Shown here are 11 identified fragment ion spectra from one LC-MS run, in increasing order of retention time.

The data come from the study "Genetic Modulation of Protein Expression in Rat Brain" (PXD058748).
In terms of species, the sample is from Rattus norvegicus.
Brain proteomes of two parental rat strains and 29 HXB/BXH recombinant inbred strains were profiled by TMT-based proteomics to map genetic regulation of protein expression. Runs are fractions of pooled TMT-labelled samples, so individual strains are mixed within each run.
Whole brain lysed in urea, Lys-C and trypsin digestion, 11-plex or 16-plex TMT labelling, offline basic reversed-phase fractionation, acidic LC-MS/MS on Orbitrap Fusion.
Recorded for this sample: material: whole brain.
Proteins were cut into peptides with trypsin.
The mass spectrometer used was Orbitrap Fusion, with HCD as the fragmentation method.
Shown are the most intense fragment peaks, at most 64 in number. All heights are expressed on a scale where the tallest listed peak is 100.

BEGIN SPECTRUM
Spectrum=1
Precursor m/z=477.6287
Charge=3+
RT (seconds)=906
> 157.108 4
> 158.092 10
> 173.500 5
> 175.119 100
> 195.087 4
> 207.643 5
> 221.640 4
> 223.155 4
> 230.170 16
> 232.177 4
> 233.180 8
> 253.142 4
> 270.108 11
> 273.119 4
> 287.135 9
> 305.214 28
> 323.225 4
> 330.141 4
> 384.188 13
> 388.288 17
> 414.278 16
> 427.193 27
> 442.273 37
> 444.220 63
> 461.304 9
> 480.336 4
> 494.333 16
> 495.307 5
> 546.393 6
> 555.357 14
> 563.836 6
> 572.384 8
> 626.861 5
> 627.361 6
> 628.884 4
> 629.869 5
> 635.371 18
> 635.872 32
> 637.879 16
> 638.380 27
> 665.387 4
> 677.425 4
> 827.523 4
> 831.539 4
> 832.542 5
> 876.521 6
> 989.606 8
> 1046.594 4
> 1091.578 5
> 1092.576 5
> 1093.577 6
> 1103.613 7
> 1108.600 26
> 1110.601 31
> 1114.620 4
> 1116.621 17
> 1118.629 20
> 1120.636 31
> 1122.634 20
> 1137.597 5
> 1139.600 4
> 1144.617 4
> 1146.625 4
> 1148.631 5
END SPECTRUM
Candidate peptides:
  [TMTpro]-HLK[TMTpro]PGDR | good, 90%
Molecular formula: C51[13C]14H109N15[15N]4O16; Theoretical neutral mass: 1429.8651 Da; Error: -0.6 ppm; Matched intensity: 45%
Explained peaks:
157.11  y_1-H2O
158.09  y_1-NH3
175.12  y_1
221.64  b_1 2+
270.11  internal PGD
273.12  y_2-NH3
305.21  tag ion
330.14  y_3-NH3
414.28  a_1
427.19  y_4-NH3
442.27  b_1
444.22  y_4
494.33  b_3 2+
495.31  y_6 2+
555.36  b_2
628.88  b_6 2+
876.52  y_5
989.61  y_6

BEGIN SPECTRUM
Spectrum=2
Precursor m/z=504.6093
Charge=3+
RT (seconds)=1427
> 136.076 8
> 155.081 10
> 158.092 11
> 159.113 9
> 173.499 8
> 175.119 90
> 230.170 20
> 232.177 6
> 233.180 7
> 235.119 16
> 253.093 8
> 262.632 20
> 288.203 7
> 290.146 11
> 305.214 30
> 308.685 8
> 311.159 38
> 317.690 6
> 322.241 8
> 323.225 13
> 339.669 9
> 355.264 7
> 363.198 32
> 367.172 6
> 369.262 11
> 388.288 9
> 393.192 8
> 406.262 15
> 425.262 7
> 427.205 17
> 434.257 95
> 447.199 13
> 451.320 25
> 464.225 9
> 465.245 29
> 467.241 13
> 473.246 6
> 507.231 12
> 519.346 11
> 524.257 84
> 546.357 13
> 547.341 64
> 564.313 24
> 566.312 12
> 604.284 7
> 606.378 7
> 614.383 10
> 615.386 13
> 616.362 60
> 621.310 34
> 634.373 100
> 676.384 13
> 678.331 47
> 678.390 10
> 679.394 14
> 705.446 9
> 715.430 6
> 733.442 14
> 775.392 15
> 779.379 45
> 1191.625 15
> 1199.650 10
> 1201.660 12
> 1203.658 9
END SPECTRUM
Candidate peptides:
  [TMTpro]-EISVTGPPHDR | firm, 99%
Molecular formula: C59[13C]7H107N17[15N]2O21; Theoretical neutral mass: 1510.8064 Da; Error: -0.2 ppm; Matched intensity: 67%; Species: Rattus norvegicus
Explained peaks:
155.08  internal GP
158.09  y_1-NH3
175.12  y_1
235.12  internal PH
253.09  internal HD
262.63  y_4 2+
290.15  y_2
305.21  tag ion
311.16  y_5 2+
339.67  y_6 2+
406.26  a_1
427.21  y_3
434.26  b_1
447.20  internal PPHD
507.23  y_4-NH3
519.35  a_2
524.26  y_4
547.34  b_2
604.28  y_5-NH3
606.38  a_3
616.36  b_3-H2O
621.31  y_5
634.37  b_3
678.33  y_6
705.45  a_4
715.43  b_4-H2O
733.44  b_4
779.38  y_7

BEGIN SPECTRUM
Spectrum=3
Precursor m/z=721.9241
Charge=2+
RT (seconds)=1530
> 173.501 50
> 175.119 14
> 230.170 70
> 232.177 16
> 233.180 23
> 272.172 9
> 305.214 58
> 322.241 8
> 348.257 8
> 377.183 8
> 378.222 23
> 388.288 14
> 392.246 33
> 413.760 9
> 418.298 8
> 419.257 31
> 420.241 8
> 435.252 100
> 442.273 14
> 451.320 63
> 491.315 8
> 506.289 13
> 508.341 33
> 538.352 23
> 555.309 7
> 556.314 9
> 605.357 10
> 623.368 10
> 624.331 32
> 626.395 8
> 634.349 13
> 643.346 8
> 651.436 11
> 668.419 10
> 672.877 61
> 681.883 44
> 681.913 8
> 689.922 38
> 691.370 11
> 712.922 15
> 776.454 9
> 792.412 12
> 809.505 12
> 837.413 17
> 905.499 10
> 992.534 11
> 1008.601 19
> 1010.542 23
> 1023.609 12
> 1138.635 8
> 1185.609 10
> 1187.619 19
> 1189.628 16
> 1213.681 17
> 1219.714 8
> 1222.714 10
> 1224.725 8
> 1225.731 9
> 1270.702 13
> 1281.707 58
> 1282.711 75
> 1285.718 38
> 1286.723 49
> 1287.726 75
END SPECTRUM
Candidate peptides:
  [TMTpro]-NSQGTLSK[TMTpro] | firm, 99%
Molecular formula: C49[13C]14H109N13[15N]4O20; Theoretical neutral mass: 1441.8386 Da; Error: -3.4 ppm; Matched intensity: 19%; Species: Rattus norvegicus
Explained peaks:
305.21  tag ion
419.26  b_1
451.32  y_1
506.29  b_2
538.35  y_2
634.35  b_3
651.44  y_3
691.37  b_4
712.92  parent-H2O 2+
792.41  b_5
809.51  y_5
905.50  b_6
992.53  b_7

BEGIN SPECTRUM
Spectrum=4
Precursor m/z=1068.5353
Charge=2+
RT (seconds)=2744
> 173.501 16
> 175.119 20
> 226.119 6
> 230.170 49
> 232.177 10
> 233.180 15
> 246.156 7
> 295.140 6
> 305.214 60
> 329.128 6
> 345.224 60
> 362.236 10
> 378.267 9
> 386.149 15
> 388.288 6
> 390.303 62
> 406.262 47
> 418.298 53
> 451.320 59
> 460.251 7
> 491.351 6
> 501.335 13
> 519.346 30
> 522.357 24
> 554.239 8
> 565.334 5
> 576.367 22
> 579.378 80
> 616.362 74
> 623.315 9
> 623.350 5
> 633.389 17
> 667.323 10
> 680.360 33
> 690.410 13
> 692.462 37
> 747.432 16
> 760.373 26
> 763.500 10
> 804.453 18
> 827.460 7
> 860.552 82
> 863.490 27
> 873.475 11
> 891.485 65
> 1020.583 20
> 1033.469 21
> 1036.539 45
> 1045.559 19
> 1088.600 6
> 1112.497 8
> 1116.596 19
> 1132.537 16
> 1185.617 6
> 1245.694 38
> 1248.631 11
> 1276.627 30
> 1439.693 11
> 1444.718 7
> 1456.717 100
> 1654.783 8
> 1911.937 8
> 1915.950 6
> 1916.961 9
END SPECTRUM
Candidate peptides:
  [TMTpro]-IM[Oxidation]DPNIVGSEHYDVAR | firm, 99%
Molecular formula: C86[13C]7H147N23[15N]2O30S; Theoretical neutral mass: 2135.0642 Da; Error: -3.8 ppm; Matched intensity: 41%
Explained peaks:
175.12  y_1
246.16  y_2
305.21  tag ion
345.22  y_3
390.30  a_1
418.30  b_1
460.25  y_4
501.34  b_2-CH4SO
565.33  b_2
616.36  b_3-CH4SO
623.32  y_5
680.36  b_3
760.37  y_6
827.46  b_5-CH4SO
1033.47  y_9
1036.54  parent-CH4SO 2+
1132.54  y_10
1439.69  y_13-NH3
1456.72  y_13
1654.78  y_15-CH4SO

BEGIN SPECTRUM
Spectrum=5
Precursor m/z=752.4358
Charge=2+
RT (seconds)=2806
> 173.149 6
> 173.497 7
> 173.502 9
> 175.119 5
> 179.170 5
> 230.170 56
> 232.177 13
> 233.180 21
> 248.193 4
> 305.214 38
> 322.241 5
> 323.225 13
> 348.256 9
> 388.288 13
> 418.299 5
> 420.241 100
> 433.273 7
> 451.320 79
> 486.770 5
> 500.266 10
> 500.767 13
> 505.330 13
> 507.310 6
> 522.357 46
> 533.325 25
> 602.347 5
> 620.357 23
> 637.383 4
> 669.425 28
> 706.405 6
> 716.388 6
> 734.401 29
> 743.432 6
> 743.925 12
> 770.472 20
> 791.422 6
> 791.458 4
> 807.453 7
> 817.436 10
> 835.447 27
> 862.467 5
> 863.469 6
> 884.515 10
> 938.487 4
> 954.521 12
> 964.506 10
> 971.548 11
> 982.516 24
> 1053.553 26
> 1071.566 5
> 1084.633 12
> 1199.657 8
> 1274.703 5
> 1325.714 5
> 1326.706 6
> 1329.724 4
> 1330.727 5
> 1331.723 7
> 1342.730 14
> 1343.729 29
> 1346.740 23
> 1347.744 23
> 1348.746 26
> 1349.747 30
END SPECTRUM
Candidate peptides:
  [TMTpro]-DLSNTFAK[TMTpro] | firm, 99%
Molecular formula: C55[13C]14H112N12[15N]4O20; Theoretical neutral mass: 1502.8590 Da; Error: -1.3 ppm; Matched intensity: 57%; Species: Rattus norvegicus
Explained peaks:
305.21  tag ion
420.24  b_1
451.32  y_1
505.33  a_2
522.36  y_2
533.33  b_2
602.35  b_3-H2O
620.36  b_3
669.43  y_3
706.41  a_4
716.39  b_4-H2O
734.40  b_4
743.43  parent-H2O 2+
743.93  parent-NH3 2+
770.47  y_4
807.45  a_5
817.44  b_5-H2O
835.45  b_5
884.52  y_5
954.52  y_6-NH3
964.51  b_6-H2O
971.55  y_6
982.52  b_6
1053.55  b_7
1084.63  y_7

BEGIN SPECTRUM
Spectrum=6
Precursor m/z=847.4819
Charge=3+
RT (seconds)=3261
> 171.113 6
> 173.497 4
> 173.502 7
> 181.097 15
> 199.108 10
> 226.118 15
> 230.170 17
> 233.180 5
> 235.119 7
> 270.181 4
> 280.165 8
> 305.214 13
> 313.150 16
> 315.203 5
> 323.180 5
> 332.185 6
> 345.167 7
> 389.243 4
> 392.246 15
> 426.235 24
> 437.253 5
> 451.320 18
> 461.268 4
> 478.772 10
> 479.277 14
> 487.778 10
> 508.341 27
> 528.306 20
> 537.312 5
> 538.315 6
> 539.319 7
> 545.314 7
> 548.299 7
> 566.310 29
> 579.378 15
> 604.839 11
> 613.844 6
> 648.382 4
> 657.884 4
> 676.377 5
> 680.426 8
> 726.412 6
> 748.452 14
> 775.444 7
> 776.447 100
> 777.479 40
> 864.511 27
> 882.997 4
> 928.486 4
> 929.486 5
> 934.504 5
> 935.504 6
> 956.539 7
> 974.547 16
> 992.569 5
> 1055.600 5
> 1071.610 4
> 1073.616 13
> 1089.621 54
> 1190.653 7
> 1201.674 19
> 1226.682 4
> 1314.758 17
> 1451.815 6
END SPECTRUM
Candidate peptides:
  [TMTpro]-SSSPLPTVQLHPQSPTAGK[TMTpro] | firm, 99%
Molecular formula: C100[13C]14H188N26[15N]4O34; Theoretical neutral mass: 2539.4255 Da; Error: -0.7 ppm; Matched intensity: 81%; Species: Rattus norvegicus
Explained peaks:
171.11  internal PT-CO
181.10  internal PT-H2O
199.11  internal PT
226.12  internal PQ
235.12  internal HP
305.21  tag ion
313.15  internal PQS
389.24  y_5 2+
392.25  b_1
426.24  internal PTVQ
451.32  y_1
461.27  b_2-H2O
479.28  b_2
487.78  y_7-H2O 2+
508.34  y_2
538.32  a_3
539.32  internal PTVQL
545.31  y_8 2+
548.30  b_3-H2O
566.31  b_3
579.38  y_3
604.84  y_9-H2O 2+
613.84  y_9 2+
676.38  internal PTVQLH
680.43  y_4
726.41  b_11 2+
748.45  a_5
776.45  b_5
777.48  y_5
864.51  y_6
883.00  y_14 2+
956.54  b_7-H2O
974.55  b_7
992.57  y_7
1055.60  b_8-H2O
1071.61  y_8-H2O
1073.62  b_8
1089.62  y_8
1201.67  b_9
1226.68  y_9
1314.76  b_10
1451.82  b_11

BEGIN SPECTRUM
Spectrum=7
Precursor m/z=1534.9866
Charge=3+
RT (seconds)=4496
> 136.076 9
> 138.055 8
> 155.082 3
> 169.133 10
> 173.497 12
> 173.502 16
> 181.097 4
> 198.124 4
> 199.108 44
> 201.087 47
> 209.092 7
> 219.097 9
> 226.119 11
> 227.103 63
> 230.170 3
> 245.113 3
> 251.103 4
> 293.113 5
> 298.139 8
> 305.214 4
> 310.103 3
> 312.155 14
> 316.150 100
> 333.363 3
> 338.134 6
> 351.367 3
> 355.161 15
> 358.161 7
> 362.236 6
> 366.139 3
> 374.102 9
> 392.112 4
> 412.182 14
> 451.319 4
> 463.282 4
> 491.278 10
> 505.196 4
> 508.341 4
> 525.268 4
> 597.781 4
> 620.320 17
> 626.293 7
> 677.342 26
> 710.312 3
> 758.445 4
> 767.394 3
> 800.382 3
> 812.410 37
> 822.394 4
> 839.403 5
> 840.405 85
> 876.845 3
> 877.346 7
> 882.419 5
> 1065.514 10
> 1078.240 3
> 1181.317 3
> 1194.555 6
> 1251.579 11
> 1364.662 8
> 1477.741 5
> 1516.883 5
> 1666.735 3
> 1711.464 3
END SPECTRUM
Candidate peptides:
  [TMTpro]-GEEGYPQEGILEDM[Oxidation]PVDPSSEAYEM[Oxidation]PSEEGYQDYEPEA | good, 90%
Molecular formula: C191[13C]7H285N41[15N]2O79S2; Theoretical neutral mass: 4601.9223 Da; Error: +3.4 ppm; Matched intensity: 80%; Species: Rattus norvegicus
Explained peaks:
136.08  Imm-Y
198.12  internal PQ-CO
199.11  internal EP-CO
201.09  y_2-H2O
209.09  internal EP-H2O
219.10  y_2
226.12  internal PQ
227.10  internal EP
293.11  internal YE
298.14  y_3-H2O
305.21  tag ion
312.16  internal PVD
316.15  y_3
355.16  internal PQE
358.16  internal LED
362.24  b_1
374.10  internal EDM[Oxidation]-H2O
392.11  internal EDM[Oxidation]
412.18  internal PQEG
463.28  a_2
491.28  b_2
505.20  internal LEDM[Oxidation]
525.27  internal PQEGI
620.32  b_3
677.34  b_4
812.41  a_5
822.39  b_5-H2O
840.41  b_5
1065.51  b_7
1194.56  b_8
1251.58  b_9
1364.66  b_10
1477.74  b_11

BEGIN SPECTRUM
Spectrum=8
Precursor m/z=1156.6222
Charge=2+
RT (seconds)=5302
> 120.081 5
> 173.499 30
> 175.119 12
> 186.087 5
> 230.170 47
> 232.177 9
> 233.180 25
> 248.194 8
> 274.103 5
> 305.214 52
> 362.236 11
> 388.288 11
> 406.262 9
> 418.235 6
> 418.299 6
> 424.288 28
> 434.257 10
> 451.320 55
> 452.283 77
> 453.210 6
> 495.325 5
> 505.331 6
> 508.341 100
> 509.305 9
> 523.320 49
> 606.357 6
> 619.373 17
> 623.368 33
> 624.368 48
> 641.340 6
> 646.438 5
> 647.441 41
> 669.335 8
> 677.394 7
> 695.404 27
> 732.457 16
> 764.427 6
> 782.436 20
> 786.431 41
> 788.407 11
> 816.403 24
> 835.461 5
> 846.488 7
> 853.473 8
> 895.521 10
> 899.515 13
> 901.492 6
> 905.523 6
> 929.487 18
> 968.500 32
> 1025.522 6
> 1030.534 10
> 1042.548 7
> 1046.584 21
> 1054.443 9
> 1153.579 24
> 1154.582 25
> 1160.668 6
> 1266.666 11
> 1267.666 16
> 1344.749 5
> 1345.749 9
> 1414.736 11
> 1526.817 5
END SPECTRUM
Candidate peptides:
  [TMTpro]-FATASADGQIFIYDGK[TMTpro] | firm, 99%
Molecular formula: C94[13C]14H164N20[15N]4O31; Theoretical neutral mass: 2311.2345 Da; Error: -2.0 ppm; Matched intensity: 63%; Species: Rattus norvegicus
Explained peaks:
120.08  Imm-F
186.09  internal GQ
274.10  internal SAD
305.21  tag ion
424.29  a_1
451.32  y_1
452.28  b_1
495.33  a_2
508.34  y_2
523.32  b_2
606.36  b_3-H2O
623.37  y_3
624.37  b_3
677.39  b_4-H2O
695.40  b_4
764.43  b_5-H2O
782.44  b_5
786.43  y_4
835.46  b_6-H2O
853.47  b_6
899.52  y_5
968.50  b_7
1025.52  b_8
1046.58  y_6
1153.58  b_9
1154.58  b_9 13C
1266.67  b_10
1267.67  b_10 13C
1344.75  y_9
1526.82  b_12
Probably co-isolated: [TMTpro]-GFC[Carbamidomethyl]FITYTDEEPVK[TMTpro], charge 2, m/z 1157.60; its peaks: b_2 509.31, y_3 647.44, b_3 669.34, b_4 816.40, y_5 905.52, b_5 929.49, b_6 1030.53

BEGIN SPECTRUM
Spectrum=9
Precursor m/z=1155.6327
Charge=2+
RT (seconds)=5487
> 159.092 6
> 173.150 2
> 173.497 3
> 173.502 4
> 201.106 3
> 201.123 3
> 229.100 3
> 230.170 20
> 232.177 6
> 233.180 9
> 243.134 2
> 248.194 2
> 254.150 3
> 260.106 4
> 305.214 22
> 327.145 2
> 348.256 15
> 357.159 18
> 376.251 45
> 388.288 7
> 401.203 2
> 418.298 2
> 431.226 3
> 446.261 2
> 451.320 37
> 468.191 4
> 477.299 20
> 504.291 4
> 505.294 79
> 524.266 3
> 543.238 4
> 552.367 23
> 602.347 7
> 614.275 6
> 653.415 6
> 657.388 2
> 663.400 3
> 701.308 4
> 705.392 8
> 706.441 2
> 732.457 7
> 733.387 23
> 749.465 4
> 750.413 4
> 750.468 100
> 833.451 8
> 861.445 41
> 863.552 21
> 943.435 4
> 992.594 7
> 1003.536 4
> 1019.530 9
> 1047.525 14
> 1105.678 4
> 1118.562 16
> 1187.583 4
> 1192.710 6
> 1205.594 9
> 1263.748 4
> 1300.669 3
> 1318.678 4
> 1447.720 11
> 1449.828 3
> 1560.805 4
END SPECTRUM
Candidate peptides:
  [TMTpro]-AEPMQWASLELPTTK[TMTpro] | firm, 99%
Molecular formula: C92[13C]14H170N20[15N]4O30S; Theoretical neutral mass: 2309.2586 Da; Error: -3.4 ppm; Matched intensity: 86%; Species: Rattus norvegicus
Explained peaks:
159.09  Imm-W
201.11  internal PM-CO
201.12  internal SL
229.10  internal PM
243.13  internal LE
260.11  internal MQ
305.21  tag ion
348.26  a_1
357.16  internal PMQ
376.25  b_1
401.20  internal ASLE
451.32  y_1
477.30  a_2
505.29  b_2
543.24  internal PMQW
552.37  y_2
602.35  b_3
614.28  internal PMQWA
653.42  y_3
701.31  internal PMQWAS
705.39  a_4
732.46  y_4-H2O
733.39  b_4
750.47  y_4
833.45  a_5
861.45  b_5
863.55  y_5
992.59  y_6
1019.53  a_6
1047.53  b_6
1105.68  y_7
1118.56  b_7
1187.58  b_8-H2O
1192.71  y_8
1205.59  b_8
1263.75  y_9
1300.67  b_9-H2O
1318.68  b_9
1447.72  b_10
1449.83  y_10
1560.81  b_11

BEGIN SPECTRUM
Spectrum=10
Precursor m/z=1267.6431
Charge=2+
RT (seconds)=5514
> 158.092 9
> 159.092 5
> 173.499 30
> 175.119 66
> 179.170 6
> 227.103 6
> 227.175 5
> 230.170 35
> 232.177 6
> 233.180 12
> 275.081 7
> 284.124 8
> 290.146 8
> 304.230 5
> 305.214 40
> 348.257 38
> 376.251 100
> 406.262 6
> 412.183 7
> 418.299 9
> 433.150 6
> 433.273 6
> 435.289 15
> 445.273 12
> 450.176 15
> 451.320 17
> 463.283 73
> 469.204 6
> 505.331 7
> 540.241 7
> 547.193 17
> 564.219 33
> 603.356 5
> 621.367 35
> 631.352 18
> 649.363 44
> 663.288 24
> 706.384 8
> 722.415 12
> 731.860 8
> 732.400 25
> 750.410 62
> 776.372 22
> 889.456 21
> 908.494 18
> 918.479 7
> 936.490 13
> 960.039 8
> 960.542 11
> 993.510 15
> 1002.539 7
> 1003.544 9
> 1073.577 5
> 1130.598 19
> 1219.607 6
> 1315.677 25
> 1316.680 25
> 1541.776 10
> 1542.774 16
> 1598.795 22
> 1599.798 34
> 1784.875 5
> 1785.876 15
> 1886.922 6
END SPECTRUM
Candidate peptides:
  [TMTpro]-ASWTWGPEGQGAILLVNC[Carbamidomethyl]DR | firm, 99%
Molecular formula: C106[13C]7H173N29[15N]2O33S; Theoretical neutral mass: 2533.2708 Da; Error: +0.3 ppm; Matched intensity: 83%; Species: Rattus norvegicus
Explained peaks:
158.09  y_1-NH3
159.09  Imm-W
175.12  y_1
227.10  internal PE
227.18  internal IL
275.08  internal NC[Carbamidomethyl]
284.12  internal GPE
290.15  y_2
305.21  tag ion
348.26  a_1
376.25  b_1
412.18  internal PEGQ
433.15  y_3-NH3
435.29  a_2
445.27  b_2-H2O
450.18  y_3
463.28  b_2
469.20  internal PEGQG
540.24  internal PEGQGA
547.19  y_4-NH3
564.22  y_4
621.37  a_3
631.35  b_3-H2O
649.36  b_3
663.29  y_5
722.42  a_4
732.40  b_4-H2O
750.41  b_4
776.37  y_6
889.46  y_7
908.49  a_5
918.48  b_5-H2O
936.49  b_5
993.51  b_6
1002.54  y_8
1003.54  y_8 13C
1073.58  y_9
1130.60  y_10
1219.61  b_8
1315.68  y_12
1316.68  y_12 13C
1541.78  y_14
1542.77  y_14 13C
1598.80  y_15
1599.80  y_15 13C
1784.88  y_16

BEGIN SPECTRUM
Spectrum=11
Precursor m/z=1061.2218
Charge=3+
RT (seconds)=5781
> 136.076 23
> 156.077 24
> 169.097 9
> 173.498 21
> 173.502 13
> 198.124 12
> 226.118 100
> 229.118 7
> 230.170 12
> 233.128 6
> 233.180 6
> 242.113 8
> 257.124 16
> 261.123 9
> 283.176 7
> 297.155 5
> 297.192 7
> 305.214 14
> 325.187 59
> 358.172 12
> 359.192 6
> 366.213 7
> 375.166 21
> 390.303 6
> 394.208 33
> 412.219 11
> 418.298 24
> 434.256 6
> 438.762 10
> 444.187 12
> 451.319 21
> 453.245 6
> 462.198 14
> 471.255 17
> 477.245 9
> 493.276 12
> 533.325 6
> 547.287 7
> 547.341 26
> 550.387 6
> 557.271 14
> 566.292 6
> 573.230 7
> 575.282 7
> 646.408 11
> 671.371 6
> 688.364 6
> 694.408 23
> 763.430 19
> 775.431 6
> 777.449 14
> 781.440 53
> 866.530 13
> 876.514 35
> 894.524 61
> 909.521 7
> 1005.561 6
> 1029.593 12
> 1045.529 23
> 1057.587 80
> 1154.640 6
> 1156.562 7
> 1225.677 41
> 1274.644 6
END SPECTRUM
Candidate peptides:
  [TMTpro]-EVLMVEVENVAHEDFQVTEEVK[TMTpro] | good, 90%
Molecular formula: C128[13C]14H227N29[15N]4O46S; Theoretical neutral mass: 3180.6510 Da; Error: -2.3 ppm; Matched intensity: 11%; Species: Rattus norvegicus
Explained peaks:
305.21  tag ion
434.26  b_1
451.32  y_1
533.33  b_2
550.39  y_2
646.41  b_3
777.45  b_4
876.51  b_5
909.52  y_5
1005.56  b_6